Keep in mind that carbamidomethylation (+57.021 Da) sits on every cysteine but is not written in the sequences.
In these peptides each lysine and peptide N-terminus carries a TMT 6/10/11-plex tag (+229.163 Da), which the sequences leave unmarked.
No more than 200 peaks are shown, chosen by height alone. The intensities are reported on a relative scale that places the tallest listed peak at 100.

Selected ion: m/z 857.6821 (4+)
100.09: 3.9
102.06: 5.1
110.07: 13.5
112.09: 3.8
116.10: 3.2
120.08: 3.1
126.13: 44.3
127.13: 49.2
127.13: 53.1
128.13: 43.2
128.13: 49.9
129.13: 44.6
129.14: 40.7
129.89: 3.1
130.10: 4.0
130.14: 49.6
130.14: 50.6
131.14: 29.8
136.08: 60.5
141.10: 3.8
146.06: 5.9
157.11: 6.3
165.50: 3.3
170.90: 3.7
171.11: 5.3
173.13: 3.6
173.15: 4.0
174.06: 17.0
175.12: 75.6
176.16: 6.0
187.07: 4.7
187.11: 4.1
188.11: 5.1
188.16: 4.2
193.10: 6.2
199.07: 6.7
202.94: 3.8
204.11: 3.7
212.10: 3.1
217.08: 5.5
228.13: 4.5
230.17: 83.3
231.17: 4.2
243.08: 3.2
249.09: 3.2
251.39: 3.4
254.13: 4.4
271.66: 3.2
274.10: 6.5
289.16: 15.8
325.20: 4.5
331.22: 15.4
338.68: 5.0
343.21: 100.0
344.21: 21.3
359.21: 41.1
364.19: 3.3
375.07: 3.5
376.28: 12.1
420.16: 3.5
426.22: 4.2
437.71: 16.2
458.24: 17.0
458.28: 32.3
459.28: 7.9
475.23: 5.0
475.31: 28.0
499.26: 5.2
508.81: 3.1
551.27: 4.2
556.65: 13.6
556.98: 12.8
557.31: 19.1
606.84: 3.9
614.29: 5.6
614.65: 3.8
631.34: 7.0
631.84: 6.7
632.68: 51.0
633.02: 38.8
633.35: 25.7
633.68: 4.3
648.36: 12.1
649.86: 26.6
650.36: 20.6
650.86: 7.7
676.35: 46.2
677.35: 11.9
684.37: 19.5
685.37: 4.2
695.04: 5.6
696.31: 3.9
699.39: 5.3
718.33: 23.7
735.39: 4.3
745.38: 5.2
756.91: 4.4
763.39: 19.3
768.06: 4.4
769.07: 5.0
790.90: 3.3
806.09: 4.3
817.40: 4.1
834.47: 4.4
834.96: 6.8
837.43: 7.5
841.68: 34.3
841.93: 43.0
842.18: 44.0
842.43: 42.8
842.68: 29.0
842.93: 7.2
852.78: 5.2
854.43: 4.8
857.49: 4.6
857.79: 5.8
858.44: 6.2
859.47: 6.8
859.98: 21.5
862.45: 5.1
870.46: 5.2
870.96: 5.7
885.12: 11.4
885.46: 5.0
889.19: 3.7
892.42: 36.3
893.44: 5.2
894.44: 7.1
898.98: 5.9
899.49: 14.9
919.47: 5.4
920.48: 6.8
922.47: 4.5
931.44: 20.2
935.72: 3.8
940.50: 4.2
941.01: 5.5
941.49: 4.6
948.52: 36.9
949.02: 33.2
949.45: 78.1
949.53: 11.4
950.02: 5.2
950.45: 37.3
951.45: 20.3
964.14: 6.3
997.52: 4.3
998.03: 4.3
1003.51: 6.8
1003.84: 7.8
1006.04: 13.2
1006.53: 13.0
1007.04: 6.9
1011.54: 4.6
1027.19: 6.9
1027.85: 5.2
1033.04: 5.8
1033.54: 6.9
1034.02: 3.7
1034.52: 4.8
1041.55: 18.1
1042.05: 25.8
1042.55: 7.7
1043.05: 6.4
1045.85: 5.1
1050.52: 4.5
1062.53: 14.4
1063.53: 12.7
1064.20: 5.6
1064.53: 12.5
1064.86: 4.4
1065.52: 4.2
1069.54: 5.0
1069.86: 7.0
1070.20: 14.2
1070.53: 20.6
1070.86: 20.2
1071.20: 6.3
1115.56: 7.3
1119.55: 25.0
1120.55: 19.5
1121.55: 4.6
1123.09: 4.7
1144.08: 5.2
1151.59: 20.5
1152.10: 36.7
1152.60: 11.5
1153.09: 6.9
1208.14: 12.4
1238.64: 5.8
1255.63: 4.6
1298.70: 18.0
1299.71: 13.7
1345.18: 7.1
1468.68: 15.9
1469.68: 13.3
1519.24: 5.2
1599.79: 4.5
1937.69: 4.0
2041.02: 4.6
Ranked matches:
- EVW(diox)SEGLGYADVENRVPCKPETVM(ox)R (prob. 0.35)
Precursor neutral mass: 3426.699 Da
Labelled peaks: imm E at 102.06, imm R-NH3 at 112.09, reporter ion at 126.13, reporter ion at 127.13, reporter ion at 127.13, reporter ion at 128.13, reporter ion at 128.13, reporter ion at 129.13, reporter ion at 129.14, reporter ion at 130.14, reporter ion at 130.14, reporter ion at 131.14, imm Y at 136.08, y1-H2O at 157.11, y1 at 175.12, internal GLG at 228.13, cleaved tag at 230.17, cleaved tag 13C at 231.17, internal SEG at 274.10, a1 at 331.22, b1 at 359.21, b2 at 458.28, b2 13C at 459.28, internal VENR at 499.26, a3 at 648.36, b3 at 676.35, b3 13C at 677.35, y6-CH4SO at 684.37, y6-CH4SO 13C at 685.37, a4 at 735.39, b4-H2O at 745.38, b4 at 763.39, precursor-CH4SO++++ at 841.68, precursor-CH4SO++++ 13C at 841.93, precursor-CH4SO++++ 13C2 at 842.18, precursor-CH4SO++++ 13C3 at 842.43, b5 at 892.42, y13-NH3++ at 922.47, b6-H2O at 931.44, b6 at 949.45, b6 13C at 950.45, b6 13C2 at 951.45, b7 at 1062.53, b7 13C at 1063.53, b7 13C2 at 1064.53, b8 at 1119.55, y9-CH4SO at 1298.70, y9-CH4SO 13C at 1299.71, b11 at 1468.68, b11 13C at 1469.68

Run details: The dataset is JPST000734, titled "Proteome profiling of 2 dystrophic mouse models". Taxonomy: Mus musculus. Experimental condition: strain: C57BL/6 background; material: tibialis anterior muscle; health: mixed: healthy and Duchenne muscular dystrophy models; time: 80 weeks of age; multiplexed genotypes: wild type, mdx, mdx52 (3 mice each); fraction: IEF fraction 51. The proteins underwent trypsin digestion. How were the spectra acquired? On Q Exactive, using HCD.